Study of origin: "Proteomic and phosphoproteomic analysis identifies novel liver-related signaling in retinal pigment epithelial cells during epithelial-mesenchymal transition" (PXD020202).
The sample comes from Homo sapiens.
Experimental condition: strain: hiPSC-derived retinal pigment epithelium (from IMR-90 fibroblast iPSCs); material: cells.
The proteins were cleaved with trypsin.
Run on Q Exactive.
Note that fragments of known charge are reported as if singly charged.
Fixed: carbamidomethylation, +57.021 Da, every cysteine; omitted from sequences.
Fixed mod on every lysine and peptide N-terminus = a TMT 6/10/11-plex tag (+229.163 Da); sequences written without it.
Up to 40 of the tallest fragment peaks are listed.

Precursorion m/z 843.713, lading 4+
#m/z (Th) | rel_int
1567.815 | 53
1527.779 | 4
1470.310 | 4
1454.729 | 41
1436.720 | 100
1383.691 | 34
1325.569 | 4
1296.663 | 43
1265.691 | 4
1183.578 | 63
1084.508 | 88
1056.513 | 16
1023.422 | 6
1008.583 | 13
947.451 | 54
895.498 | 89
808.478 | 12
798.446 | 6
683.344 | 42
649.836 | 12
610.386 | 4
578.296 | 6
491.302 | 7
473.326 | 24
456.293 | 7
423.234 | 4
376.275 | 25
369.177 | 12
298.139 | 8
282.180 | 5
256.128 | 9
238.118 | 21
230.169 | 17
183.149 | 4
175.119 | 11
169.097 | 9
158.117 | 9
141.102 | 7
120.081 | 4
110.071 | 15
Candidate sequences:
* DSSLEADHVISAIPASVLSELLPAEAAPLAR (confidence 0.90)
PTMs: only the fixed ones; Molecular formula: C146[13C]4H248N37[15N]O49; Calculated monoisotopic mass: 3370.8187 Da; Explained intensity: 85%; Bond coverage: 12 of 30; Taxon: Homo sapiens
Interpreted peaks: imm. H = 110.071 | int(PA-CO) = 141.102 | int(PA) = 169.097 | y1 = 175.119 | tag ion = 230.169 | int(PAS-H2O) = 238.118 | int(PAS) = 256.128 | int(AIP) = 282.180 | int(PAE) = 298.139 | int(PAEA) = 369.177 | y4 = 456.293 | b11-H2O²⁺ = 683.344 | y8 = 798.446 | y9 = 895.498 | b7 = 947.451 | y10 = 1008.583 | a8 = 1056.513 | b8 = 1084.508 | b9 = 1183.578 | b10 = 1296.663 | b11 = 1383.691 | b12-H2O = 1436.720 | b12 = 1454.729 | b13 = 1567.815